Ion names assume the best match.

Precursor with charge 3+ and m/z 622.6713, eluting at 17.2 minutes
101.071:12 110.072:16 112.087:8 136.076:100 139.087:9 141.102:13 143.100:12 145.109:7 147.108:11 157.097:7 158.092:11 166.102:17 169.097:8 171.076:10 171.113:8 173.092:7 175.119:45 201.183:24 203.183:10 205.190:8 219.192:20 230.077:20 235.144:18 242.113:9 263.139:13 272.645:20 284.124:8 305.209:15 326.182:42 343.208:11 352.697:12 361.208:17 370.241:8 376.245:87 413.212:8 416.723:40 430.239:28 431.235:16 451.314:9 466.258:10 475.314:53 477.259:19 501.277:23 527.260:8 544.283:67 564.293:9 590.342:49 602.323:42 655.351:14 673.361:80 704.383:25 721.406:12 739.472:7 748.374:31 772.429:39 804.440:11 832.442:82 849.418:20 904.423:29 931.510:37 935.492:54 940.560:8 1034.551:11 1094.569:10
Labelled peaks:
175.119 y(1) +R
343.208 y(3) +PA
430.239 y(4) +S
501.277 y(5) +A
602.323 y(6) +T
673.361 y(7) +A
772.429 y(8) +V
935.492 y(9) +Y
1034.551 y(10) +V
376.245 b(1) +[iTRAQ8plex]-A
475.314 b(2) +V
590.342 b(3) +D
704.383 b(4) +N
832.442 b(5) +Q
931.510 b(6) +V
1094.569 b(7) +Y
158.092 y(1)-17
326.182 y(3)-17
413.212 y(4)-17
655.351 y(7)-18
141.102 int(PA-28)
169.097 int(PA)
171.113 int(VA)
173.092 int(AT)
230.077 int(DN)
235.144 int(VY-28)
263.139 int(VY)
101.071 imm(Q)
112.087 imm(R-17)
136.076 imm(Y)
305.209 intact tag
Possible peptides:
1) [iTRAQ8plex]-AVDNQVYVATASPAR - 0.99
Mods: an iTRAQ 8-plex tag on the N-terminus; Elemental formula: C74[13C]7H132N23[15N]O26; Backbone bonds with an ion: 13 of 14; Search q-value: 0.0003; Observed mass: 1864.992 Da; Residues the ladder does not order: P13-A14

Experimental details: Proteins were digested with trypsin. The data come from Q Exactive.